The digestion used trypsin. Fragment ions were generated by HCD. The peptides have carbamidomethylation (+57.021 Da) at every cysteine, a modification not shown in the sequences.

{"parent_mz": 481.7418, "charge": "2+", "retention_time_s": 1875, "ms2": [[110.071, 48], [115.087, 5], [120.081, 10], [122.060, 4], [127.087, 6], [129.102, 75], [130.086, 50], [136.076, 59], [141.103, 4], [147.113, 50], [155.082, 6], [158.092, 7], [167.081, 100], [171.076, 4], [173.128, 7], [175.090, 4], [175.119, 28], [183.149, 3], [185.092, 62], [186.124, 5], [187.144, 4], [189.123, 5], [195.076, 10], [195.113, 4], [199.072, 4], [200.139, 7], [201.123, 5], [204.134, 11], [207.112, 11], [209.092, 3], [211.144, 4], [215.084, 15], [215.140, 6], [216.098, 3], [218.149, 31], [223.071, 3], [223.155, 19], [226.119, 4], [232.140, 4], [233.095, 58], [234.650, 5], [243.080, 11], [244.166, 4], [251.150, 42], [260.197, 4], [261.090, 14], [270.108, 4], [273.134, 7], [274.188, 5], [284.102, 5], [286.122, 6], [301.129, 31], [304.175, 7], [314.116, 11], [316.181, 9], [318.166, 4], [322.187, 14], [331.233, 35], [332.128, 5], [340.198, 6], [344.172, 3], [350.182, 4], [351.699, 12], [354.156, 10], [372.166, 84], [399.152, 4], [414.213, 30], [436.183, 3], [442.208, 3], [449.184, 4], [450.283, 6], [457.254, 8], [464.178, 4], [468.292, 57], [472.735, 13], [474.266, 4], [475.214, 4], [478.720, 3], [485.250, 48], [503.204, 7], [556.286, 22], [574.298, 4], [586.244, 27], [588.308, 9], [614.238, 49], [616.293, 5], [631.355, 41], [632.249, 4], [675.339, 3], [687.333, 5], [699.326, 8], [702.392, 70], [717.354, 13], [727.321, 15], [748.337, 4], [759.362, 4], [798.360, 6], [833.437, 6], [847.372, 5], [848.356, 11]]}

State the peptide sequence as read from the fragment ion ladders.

The precursor, m/z 481.7418 with charge state 2+, has neutral mass 961.469 Da.

The y series is read from the C-terminus and starts from water plus a proton (19.018):
y1 147.113: +128.095 = K
y2 218.149: +71.036 = A
y3 331.233: +113.084 = L/I
y4 468.292: +137.059 = H
y5 631.355: +163.063 = Y
y6 702.392: +71.037 = A
y7 833.437: +131.045 = M
The gap from the last y ion to the whole peptide (MH+) is 129.04, which corresponds to E

Starting from a proton (1.007), the b series reads from the N-terminus:
b2 261.090: +260.083 = possibly E + M
b3 332.128: +71.038 = A
b5 632.249: +300.121 = possibly H + Y, or N + W
From: last b ion; to: whole peptide (MH+ - H2O); difference: 312.22 = a gap consistent with R + R

EMAYHLAK is the matched peptide, and its calculated mass is 961.469 Da. Caveat: nothing in these steps tells L from I.

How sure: 99%
Ions assigned: immonium H (110.07), y_1-H2O (129.10), y_1-NH3 (130.09), immonium Y (136.08), y_1 (147.11), y_2-H2O (200.14), y_2-NH3 (201.12), y_2 (218.15), HL-CO internal (223.16), a_2 (233.10), y_4^2 (234.65), b_2-H2O (243.08), HL internal (251.15), b_2 (261.09), YH-CO internal (273.13), YH internal (301.13), b_3-H2O (314.12), y_5^2 (316.18), HLA internal (322.19), y_3 (331.23), b_3 (332.13), y_6^2 (351.70), AYH internal (372.17), YHL internal (414.21), y_4-H2O (450.28), y_4 (468.29), prec-H2O^2 (472.74), AYHL internal (485.25), MAYH internal (503.20), b_5-H2O (614.24), y_5 (631.36), b_5 (632.25), y_6 (702.39), b_6-H2O (727.32), b_7-H2O (798.36), y_7 (833.44)